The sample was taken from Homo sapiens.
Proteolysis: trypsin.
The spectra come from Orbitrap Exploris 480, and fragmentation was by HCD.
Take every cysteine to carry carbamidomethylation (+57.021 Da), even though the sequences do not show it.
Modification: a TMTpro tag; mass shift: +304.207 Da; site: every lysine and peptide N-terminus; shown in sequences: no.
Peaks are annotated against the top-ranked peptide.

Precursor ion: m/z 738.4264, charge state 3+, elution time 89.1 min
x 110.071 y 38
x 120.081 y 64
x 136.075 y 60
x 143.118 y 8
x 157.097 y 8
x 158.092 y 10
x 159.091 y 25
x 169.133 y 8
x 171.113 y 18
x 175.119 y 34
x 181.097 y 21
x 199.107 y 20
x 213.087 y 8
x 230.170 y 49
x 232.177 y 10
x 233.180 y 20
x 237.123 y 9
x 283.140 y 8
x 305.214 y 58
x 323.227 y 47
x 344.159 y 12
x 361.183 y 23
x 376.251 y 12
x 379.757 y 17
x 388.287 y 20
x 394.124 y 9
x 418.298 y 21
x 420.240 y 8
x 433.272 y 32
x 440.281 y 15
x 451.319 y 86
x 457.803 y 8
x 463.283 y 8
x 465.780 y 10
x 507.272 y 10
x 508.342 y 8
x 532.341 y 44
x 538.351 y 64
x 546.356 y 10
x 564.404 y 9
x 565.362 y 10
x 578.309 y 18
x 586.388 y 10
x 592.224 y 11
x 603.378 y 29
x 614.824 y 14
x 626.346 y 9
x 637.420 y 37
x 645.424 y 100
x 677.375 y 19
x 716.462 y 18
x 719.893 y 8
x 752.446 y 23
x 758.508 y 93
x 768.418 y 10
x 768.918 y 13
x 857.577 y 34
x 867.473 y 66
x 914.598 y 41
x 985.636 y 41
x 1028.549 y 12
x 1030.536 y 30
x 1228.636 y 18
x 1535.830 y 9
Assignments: 136.08 immonium Y; 157.10 internal VG; 171.11 internal PT-CO; 181.10 internal PT-H2O; 199.11 internal PT; 305.21 intact tag; 394.12 internal YDD; 433.27 b(1); 451.32 y(1); 532.34 b(2); 538.35 y(2); 592.22 internal PTYDD; 614.82 y(8)++; 637.42 y(3); 645.42 b(3); 752.45 y(4); 758.51 b(4); 857.58 b(5); 867.47 y(5); 914.60 b(6); 985.64 b(7); 1030.54 y(6); 1228.64 y(8)
Sequence: QVLLVGAPTYDDVSK [99%]
Modifications: only the fixed ones; Formula: C88[13C]14H167N19[15N]4O30; Theoretical neutral mass: 2212.2600 Da; Precursor mass error: -1.2 ppm; Measured neutral mass: 2212.257 Da